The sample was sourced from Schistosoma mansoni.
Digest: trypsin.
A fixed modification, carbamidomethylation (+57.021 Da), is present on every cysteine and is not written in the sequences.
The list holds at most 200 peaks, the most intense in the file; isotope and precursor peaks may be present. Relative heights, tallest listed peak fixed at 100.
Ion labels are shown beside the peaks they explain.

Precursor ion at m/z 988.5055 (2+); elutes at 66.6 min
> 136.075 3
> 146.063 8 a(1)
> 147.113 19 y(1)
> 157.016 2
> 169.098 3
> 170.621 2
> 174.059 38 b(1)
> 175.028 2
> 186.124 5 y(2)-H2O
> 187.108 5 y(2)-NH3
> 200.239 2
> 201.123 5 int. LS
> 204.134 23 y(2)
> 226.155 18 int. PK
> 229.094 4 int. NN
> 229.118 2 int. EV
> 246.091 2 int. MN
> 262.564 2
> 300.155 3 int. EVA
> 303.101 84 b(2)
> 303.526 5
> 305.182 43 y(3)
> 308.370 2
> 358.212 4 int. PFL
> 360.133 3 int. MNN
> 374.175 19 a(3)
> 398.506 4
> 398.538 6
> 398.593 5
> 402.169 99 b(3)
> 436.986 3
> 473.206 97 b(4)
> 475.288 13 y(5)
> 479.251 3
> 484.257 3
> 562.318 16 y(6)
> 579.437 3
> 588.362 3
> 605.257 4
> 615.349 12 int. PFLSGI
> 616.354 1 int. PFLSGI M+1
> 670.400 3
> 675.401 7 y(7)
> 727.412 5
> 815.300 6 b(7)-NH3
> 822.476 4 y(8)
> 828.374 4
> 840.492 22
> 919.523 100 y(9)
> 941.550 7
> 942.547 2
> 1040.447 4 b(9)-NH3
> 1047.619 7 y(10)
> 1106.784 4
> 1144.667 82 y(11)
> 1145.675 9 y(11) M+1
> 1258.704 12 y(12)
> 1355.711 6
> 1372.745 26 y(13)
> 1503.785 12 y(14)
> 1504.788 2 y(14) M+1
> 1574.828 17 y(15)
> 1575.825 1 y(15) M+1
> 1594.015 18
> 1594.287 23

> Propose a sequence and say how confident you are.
{"[Acetyl]-MEVAMNNPKPFLSGITGK": 0.99}

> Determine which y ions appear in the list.
y1, y2, y3, y5, y6, y7, y8, y9, y10, y11, y12, y13, y14 and y15.

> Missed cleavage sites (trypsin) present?
No missed cleavages.